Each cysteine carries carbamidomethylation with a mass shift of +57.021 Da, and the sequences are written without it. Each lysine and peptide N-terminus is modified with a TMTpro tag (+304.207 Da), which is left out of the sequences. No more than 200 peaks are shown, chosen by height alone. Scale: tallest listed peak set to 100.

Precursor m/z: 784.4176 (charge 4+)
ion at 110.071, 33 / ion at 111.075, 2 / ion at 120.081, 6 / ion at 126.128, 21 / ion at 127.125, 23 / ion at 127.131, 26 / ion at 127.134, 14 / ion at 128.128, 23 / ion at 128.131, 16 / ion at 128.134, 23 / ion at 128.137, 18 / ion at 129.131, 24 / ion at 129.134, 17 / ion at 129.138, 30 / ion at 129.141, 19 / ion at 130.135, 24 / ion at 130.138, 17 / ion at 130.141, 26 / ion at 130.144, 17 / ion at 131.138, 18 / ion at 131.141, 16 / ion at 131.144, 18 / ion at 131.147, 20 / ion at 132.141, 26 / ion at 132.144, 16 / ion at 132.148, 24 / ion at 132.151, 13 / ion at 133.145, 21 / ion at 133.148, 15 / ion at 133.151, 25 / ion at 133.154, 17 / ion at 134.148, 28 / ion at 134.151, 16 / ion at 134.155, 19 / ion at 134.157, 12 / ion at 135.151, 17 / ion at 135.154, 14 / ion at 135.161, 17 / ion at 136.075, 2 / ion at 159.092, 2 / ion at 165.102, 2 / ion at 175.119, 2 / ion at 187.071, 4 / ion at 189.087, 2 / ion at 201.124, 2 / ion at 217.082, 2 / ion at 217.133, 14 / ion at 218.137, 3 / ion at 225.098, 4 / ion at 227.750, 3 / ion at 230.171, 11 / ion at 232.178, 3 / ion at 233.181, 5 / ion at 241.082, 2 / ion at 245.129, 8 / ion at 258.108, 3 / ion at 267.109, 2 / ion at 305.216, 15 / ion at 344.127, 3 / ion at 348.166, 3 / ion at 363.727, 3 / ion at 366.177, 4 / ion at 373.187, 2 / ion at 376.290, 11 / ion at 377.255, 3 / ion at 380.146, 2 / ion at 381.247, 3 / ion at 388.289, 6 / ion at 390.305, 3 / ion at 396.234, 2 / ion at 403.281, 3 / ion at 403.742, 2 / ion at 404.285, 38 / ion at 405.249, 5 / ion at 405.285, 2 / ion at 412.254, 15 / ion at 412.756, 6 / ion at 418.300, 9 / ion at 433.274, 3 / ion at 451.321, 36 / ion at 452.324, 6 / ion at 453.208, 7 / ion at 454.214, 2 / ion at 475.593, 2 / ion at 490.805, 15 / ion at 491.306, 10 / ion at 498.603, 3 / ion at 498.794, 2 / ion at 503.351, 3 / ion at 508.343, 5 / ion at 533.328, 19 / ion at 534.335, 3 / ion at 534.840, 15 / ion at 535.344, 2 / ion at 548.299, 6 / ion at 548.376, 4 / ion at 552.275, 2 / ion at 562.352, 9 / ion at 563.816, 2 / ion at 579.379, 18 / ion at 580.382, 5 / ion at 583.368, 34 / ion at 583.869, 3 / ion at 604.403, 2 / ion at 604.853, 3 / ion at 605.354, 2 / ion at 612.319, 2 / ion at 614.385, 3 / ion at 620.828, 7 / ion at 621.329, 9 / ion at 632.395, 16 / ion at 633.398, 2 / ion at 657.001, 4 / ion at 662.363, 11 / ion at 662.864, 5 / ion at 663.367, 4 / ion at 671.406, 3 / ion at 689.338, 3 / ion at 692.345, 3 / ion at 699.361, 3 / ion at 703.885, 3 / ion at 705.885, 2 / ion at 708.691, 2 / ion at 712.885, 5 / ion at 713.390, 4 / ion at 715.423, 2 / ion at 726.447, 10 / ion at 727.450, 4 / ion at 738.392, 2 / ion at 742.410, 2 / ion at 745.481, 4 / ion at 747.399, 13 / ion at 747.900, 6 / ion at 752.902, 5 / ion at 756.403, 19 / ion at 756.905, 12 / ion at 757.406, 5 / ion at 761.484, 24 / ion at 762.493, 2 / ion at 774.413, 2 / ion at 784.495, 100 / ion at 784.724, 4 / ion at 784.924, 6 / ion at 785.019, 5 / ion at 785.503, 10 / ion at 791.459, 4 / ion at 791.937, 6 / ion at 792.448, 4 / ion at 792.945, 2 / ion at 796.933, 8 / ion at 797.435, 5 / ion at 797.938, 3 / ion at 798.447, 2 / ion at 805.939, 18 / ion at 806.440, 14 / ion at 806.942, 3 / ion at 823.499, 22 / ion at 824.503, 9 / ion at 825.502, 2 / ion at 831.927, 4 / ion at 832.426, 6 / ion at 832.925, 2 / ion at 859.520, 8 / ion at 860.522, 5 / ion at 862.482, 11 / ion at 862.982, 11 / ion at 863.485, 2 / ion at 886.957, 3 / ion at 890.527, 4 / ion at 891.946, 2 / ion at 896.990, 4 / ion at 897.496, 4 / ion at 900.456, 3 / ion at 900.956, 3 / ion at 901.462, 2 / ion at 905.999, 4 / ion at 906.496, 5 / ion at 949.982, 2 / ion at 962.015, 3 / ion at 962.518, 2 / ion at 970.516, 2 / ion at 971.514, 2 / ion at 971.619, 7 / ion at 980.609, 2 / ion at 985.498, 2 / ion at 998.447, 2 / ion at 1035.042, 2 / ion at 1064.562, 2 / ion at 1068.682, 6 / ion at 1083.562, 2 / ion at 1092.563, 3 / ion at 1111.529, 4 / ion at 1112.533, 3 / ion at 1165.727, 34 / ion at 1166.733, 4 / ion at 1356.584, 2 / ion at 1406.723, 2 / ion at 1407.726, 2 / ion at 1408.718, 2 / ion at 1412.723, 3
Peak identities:
451.321	y1+
579.379	y2+
726.447	y3+
363.727	y3++
823.499	y4+
412.254	y4++
433.274	b1+
548.299	b2+
980.609	b3+
490.805	b3++
604.853	b5++
662.363	b6++
712.885	b7++
756.403	b8++
805.939	b9++
862.482	b10++
905.999	b11++
970.516	b12++
1035.042	b13++
562.352	y2-NH3+
403.742	y4-NH3++
703.885	b7-H2O++
747.399	b8-H2O++
796.933	b9-H2O++
896.990	b11-H2O++
344.127	internal PMD
373.187	internal PFQ
120.081	imm(F)
305.216	whole tag
126.128	reporter
127.125	reporter
127.131	reporter
127.134	reporter
128.128	reporter
128.131	reporter
128.134	reporter
128.137	reporter
129.131	reporter
129.134	reporter
129.138	reporter
129.141	reporter
130.135	reporter
130.138	reporter
130.141	reporter
130.144	reporter
131.138	reporter
131.141	reporter
131.144	reporter
131.147	reporter
132.141	reporter
132.144	reporter
132.148	reporter
132.151	reporter
133.145	reporter
133.148	reporter
133.151	reporter
133.154	reporter
134.148	reporter
134.151	reporter
134.155	reporter
134.157	reporter
135.151	reporter
135.154	reporter
135.161	reporter
412.756	y4++ iso1
452.324	y1+ iso1
491.306	b3++ iso1
580.382	y2+ iso1
605.354	b5++ iso1
662.864	b6++ iso1
663.367	b6++ iso2
713.390	b7++ iso1
727.450	y3+ iso1
747.900	b8-H2O++ iso1
756.905	b8++ iso1
757.406	b8++ iso2
797.435	b9-H2O++ iso1
797.938	b9-H2O++ iso2
798.447	b9-H2O++ iso3
806.440	b9++ iso1
806.942	b9++ iso2
824.503	y4+ iso1
825.502	y4+ iso2
862.982	b10++ iso1
863.485	b10++ iso2
897.496	b11-H2O++ iso1
906.496	b11++ iso1
Candidates:
1. QDKPMDTSVLSEEGGEPFQK | firm
Mods: only the fixed ones
Precursor mass error: -0.3 ppm
Backbone bonds with an ion: 16 of 19
From protein: TP53-binding protein 1 (TP53BP1, Q12888)
Protein positions: 388-407
Order not fixed by the main ion series: P4-M5, G14-E16

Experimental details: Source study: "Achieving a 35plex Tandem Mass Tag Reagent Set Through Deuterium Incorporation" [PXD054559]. The sample was taken from Homo sapiens. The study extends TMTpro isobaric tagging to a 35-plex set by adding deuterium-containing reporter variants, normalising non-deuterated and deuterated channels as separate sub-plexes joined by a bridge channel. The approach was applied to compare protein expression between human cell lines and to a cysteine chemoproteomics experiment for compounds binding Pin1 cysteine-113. Sample details: material: cells. The proteins underwent trypsin digestion. Fragmentation was done with HCD.